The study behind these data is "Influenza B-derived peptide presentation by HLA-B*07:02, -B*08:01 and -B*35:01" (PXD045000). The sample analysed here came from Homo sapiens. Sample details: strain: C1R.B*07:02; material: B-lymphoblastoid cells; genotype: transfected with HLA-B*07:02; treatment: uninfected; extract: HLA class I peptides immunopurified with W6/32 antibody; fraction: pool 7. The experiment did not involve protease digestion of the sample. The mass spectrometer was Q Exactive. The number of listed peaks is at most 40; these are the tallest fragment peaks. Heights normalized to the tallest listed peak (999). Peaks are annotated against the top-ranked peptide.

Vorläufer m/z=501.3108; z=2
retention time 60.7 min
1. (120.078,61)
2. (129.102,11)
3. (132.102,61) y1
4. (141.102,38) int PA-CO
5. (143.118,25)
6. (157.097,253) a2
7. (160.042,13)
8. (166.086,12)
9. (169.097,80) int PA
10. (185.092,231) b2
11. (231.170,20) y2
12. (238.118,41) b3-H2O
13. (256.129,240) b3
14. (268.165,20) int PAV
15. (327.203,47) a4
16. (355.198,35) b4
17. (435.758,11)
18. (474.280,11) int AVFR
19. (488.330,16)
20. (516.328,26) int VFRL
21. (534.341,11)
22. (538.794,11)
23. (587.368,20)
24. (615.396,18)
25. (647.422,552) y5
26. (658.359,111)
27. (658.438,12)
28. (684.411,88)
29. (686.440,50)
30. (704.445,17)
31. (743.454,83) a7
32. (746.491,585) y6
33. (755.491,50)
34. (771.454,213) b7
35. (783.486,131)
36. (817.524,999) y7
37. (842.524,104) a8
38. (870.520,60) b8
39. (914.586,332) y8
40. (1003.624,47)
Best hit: SPAVFRLVL
Estimated probability: 99%
Modifications: none
Chemical formula: C48H80N12O11
Calculated monoisotopic mass: 1000.6070 Da
Precursor mass error: +0.1 ppm
Explained intensity: 85%
Backbone bonds with an ion: 6 of 8
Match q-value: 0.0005
Protein's organism: Homo sapiens
Residues whose order the peaks leave open: F5-L7